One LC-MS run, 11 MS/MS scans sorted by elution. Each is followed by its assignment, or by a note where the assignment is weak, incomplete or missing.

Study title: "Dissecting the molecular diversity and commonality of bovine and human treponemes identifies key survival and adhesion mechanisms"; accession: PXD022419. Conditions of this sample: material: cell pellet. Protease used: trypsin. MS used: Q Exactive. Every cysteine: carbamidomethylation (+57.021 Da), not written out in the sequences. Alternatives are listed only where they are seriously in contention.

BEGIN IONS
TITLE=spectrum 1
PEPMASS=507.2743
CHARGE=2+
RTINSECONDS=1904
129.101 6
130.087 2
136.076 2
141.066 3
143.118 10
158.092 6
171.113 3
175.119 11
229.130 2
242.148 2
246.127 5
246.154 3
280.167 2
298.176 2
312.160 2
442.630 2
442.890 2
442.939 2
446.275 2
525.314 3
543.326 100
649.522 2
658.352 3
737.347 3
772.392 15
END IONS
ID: AGINDPSLAR 0.99
Calculated monoisotopic mass: 1012.5302 Da; Precursor neutral mass: 1012.534 Da; Order not shown by the fragments: A1-I3, S7-L8
Annotated peaks:
m/z 143.118: int(GI-CO)
m/z 158.092: y1-NH3
m/z 171.113: int(GI)
m/z 175.119: y1
m/z 229.130: y2-NH3
m/z 242.148: b3
m/z 246.154: y2
m/z 280.167: int(PSL-H2O)
m/z 298.176: int(PSL)
m/z 446.275: y4
m/z 525.314: y5-H2O
m/z 543.326: y5
m/z 658.352: y6
m/z 772.392: y7

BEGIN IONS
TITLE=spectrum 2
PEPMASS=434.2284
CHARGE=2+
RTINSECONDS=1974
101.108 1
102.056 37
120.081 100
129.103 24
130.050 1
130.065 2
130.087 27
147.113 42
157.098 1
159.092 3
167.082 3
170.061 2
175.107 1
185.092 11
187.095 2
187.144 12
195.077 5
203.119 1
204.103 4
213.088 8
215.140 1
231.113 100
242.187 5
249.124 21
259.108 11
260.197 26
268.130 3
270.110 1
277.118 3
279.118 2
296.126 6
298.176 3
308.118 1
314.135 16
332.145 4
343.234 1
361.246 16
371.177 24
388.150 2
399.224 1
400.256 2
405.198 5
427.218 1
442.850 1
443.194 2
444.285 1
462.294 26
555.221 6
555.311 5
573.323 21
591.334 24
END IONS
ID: EFETTLK 0.99
Calculated monoisotopic mass: 866.4385 Da; Precursor neutral mass: 866.442 Da; Order not shown by the fragments: E1-F2
Annotated peaks:
m/z 101.108: immonium K
m/z 102.056: a1
m/z 120.081: immonium F
m/z 129.103: y1-H2O
m/z 130.087: y1-NH3
m/z 147.113: y1
m/z 187.144: int(TL-CO)
m/z 215.140: int(TL)
m/z 242.187: y2-H2O
m/z 249.124: a2
m/z 259.108: b2-H2O
m/z 260.197: y2
m/z 277.118: b2
m/z 314.135: int(ETT-H2O)
m/z 332.145: int(ETT)
m/z 343.234: y3-H2O
m/z 361.246: y3
m/z 388.150: b3-H2O
m/z 444.285: y4-H2O
m/z 462.294: y4
m/z 573.323: y5-H2O
m/z 591.334: y5

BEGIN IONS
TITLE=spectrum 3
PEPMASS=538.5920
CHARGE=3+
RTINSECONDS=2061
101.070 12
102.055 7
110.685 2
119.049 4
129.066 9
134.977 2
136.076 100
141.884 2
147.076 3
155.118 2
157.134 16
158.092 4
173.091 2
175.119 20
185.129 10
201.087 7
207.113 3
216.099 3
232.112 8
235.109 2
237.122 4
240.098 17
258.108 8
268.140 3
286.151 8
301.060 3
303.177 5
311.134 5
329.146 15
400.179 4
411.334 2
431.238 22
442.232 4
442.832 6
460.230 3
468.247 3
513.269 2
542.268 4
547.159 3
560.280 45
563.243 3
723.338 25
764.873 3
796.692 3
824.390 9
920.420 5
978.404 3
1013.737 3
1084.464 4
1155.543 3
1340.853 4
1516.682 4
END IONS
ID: IAEQAYNTYEQQR 0.99
Calculated monoisotopic mass: 1612.7481 Da; Precursor neutral mass: 1612.754 Da; Order not shown by the fragments: I1-A2, E3-Q4, Y6-N7
Annotated peaks:
m/z 101.070: immonium Q
m/z 102.055: immonium E
m/z 136.076: immonium Y
m/z 157.134: a2
m/z 158.092: y1-NH3
m/z 173.091: int(AE-CO)
m/z 175.119: y1
m/z 185.129: b2
m/z 201.087: int(AE)
m/z 207.113: int(AY-CO)
m/z 216.099: int(NT)
m/z 235.109: int(AY)
m/z 240.098: int(EQ-H2O)
m/z 258.108: int(EQ)
m/z 286.151: y2-NH3
m/z 303.177: y2
m/z 311.134: int(AEQ-H2O)
m/z 329.146: int(AEQ)
m/z 431.238: y3
m/z 442.232: b4
m/z 513.269: b5
m/z 542.268: y4-H2O
m/z 560.280: y4
m/z 723.338: y5
m/z 824.390: y6
m/z 920.420: y7-H2O
m/z 1084.464: y8-NH3

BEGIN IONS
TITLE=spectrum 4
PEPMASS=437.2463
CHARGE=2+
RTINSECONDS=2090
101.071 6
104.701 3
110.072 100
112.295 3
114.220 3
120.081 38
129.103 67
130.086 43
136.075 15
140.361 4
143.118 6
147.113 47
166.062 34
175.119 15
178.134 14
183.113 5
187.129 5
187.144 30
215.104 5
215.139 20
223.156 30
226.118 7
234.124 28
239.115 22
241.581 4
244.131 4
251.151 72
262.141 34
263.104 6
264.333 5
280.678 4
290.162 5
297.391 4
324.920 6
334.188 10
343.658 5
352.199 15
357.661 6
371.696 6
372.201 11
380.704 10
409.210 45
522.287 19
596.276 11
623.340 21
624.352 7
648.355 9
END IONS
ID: LHTIFDK 0.99
Calculated monoisotopic mass: 872.4756 Da; Precursor neutral mass: 872.478 Da; Order not shown by the fragments: none
Annotated peaks:
m/z 110.072: immonium H
m/z 120.081: immonium F
m/z 129.103: y1-H2O
m/z 130.086: y1-NH3
m/z 147.113: y1
m/z 187.144: int(TI-CO)
m/z 215.139: int(TI)
m/z 223.156: a2
m/z 239.115: int(HT)
m/z 244.131: y2-H2O
m/z 251.151: b2
m/z 262.141: y2
m/z 263.104: int(FD)
m/z 334.188: b3-H2O
m/z 352.199: b3
m/z 371.696: y6-H2O++
m/z 380.704: y6++
m/z 409.210: y3
m/z 623.340: y5

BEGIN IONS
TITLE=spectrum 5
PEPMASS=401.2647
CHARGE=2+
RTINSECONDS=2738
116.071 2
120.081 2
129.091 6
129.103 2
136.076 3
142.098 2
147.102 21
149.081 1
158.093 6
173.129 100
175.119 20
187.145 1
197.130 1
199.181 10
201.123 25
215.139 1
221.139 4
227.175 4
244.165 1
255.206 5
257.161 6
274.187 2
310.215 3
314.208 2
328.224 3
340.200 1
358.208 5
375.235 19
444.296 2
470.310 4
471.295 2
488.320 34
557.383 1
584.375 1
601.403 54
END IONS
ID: SLLLTVR 0.98
Calculated monoisotopic mass: 800.5120 Da; Precursor neutral mass: 800.515 Da; Order not shown by the fragments: S1-L2
Annotated peaks:
m/z 158.093: y1-NH3
m/z 173.129: a2
m/z 175.119: y1
m/z 187.145: int(LT-CO)
m/z 197.130: int(LT-H2O)
m/z 199.181: int(LL-CO)
m/z 201.123: b2
m/z 215.139: int(LT)
m/z 227.175: int(LL)
m/z 257.161: y2-NH3
m/z 274.187: y2
m/z 310.215: int(LLT-H2O)
m/z 314.208: b3
m/z 328.224: int(LLT)
m/z 358.208: y3-NH3
m/z 375.235: y3
m/z 470.310: y4-H2O
m/z 471.295: y4-NH3
m/z 488.320: y4
m/z 584.375: y5-NH3
m/z 601.403: y5

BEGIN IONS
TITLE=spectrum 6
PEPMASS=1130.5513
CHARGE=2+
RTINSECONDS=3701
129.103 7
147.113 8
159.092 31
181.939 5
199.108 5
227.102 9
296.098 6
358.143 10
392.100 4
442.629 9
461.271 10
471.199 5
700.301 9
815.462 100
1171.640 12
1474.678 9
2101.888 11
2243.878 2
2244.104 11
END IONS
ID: TGSWGGSPEMVENIPSGIGSGLK 0.60 / none of these 0.40
Precursor neutral mass: 2259.088 Da
Annotated peaks:
m/z 129.103: y1-H2O
m/z 147.113: y1
m/z 159.092: immonium W
m/z 199.108: int(PE-CO)
m/z 227.102: int(PE)
m/z 358.143: int(PEM)
m/z 461.271: y5
m/z 471.199: b5-H2O
m/z 700.301: int(PEMVEN)
m/z 815.462: y9
m/z 1171.640: y12

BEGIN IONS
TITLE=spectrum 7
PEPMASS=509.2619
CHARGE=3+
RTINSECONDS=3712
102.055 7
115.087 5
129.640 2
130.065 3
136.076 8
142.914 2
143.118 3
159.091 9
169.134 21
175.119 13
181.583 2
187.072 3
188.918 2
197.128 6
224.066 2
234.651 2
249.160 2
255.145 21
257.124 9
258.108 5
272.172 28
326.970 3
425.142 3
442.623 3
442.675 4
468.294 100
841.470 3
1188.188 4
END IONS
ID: AGEIDWDTGIPVPR 0.90
Calculated monoisotopic mass: 1524.7573 Da; Precursor neutral mass: 1524.764 Da; Order not shown by the fragments: A1-E3, I4-I10, P11-V12
Annotated peaks:
m/z 102.055: immonium E
m/z 159.091: immonium W
m/z 169.134: int(PV-CO)
m/z 175.119: y1
m/z 187.072: int(GE)
m/z 197.128: int(PV)
m/z 234.651: y4++
m/z 255.145: y2-NH3
m/z 258.108: b3
m/z 272.172: y2
m/z 468.294: y4

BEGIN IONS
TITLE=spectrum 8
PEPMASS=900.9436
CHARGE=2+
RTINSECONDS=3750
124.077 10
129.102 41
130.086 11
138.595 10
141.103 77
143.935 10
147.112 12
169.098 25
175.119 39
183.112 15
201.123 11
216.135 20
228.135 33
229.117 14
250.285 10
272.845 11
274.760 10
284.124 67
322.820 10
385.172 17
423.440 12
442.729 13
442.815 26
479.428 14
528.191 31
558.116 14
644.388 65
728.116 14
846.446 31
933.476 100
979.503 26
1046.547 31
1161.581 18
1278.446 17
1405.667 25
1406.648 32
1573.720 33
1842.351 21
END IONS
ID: INPADEDLSSDAWVLR 0.99
Calculated monoisotopic mass: 1799.8690 Da; Precursor neutral mass: 1799.873 Da; Order not shown by the fragments: I1-N2, P3-A4, D5-E6, S10-D11, A12-L15
Annotated peaks:
m/z 175.119: y1
m/z 228.135: b2
m/z 284.124: int(PAD)
m/z 528.191: int(PADED)
m/z 644.388: y5
m/z 846.446: y7
m/z 933.476: y8
m/z 1046.547: y9
m/z 1161.581: y10
m/z 1405.667: y12
m/z 1573.720: y14

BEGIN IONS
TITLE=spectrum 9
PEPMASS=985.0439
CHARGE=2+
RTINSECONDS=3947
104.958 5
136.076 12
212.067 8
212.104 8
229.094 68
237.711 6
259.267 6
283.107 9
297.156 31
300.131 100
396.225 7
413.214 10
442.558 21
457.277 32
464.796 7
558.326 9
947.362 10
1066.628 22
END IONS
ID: NNALYVDLPAQVLTPNVK 0.90
Calculated monoisotopic mass: 1968.0680 Da; Precursor neutral mass: 1968.073 Da; Order not shown by the fragments: Y5-L8, P9-L13, P15-K18
Annotated peaks:
m/z 136.076: immonium Y
m/z 212.067: b2-NH3
m/z 212.104: int(PN)
m/z 229.094: b2
m/z 283.107: b3-NH3
m/z 297.156: int(PAQ)
m/z 300.131: b3
m/z 396.225: int(PAQV)
m/z 413.214: b4
m/z 457.277: y4
m/z 558.326: y5
m/z 1066.628: y10

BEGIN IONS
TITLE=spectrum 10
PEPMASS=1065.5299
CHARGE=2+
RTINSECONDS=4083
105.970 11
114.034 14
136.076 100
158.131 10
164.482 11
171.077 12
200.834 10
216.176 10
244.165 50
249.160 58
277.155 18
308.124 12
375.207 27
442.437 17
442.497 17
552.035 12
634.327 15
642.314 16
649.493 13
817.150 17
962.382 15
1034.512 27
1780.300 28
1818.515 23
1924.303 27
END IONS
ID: YLSTSGCTLLTALDTSAMPK 0.90
Calculated monoisotopic mass: 2129.0384 Da; Precursor neutral mass: 2129.045 Da; Order not shown by the fragments: Y1-L2, S3-L10, T11-D14, T15-A17, P19-K20
Annotated peaks:
m/z 136.076: immonium Y
m/z 244.165: y2
m/z 249.160: a2
m/z 277.155: b2
m/z 375.207: y3
m/z 634.327: y6
m/z 1034.512: y10

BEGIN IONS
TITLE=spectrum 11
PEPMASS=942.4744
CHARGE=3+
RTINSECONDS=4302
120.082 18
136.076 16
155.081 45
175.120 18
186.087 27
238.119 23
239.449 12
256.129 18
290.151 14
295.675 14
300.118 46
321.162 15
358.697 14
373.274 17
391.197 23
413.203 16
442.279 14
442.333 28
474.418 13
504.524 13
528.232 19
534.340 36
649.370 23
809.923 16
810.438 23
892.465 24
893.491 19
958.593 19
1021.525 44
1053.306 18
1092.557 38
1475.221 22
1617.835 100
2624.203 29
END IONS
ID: ANPGTYTFAAVDPSDLLAEKDDIVFR 0.90
Calculated monoisotopic mass: 2824.3919 Da; Precursor neutral mass: 2824.401 Da; Order not shown by the fragments: A1-N2, P3-D12, P13-L17, E19-D21, I23-F25
Annotated peaks:
m/z 120.082: immonium F
m/z 136.076: immonium Y
m/z 175.120: y1
m/z 186.087: b2
m/z 238.119: int(PGT-H2O)
m/z 256.129: int(PGT)
m/z 290.151: int(FAA)
m/z 300.118: int(DPS)
m/z 391.197: int(TFAA)
m/z 413.203: int(PSDL)
m/z 534.340: y4
m/z 649.370: y5
m/z 1021.525: y8
m/z 1092.557: y9
m/z 1617.835: y14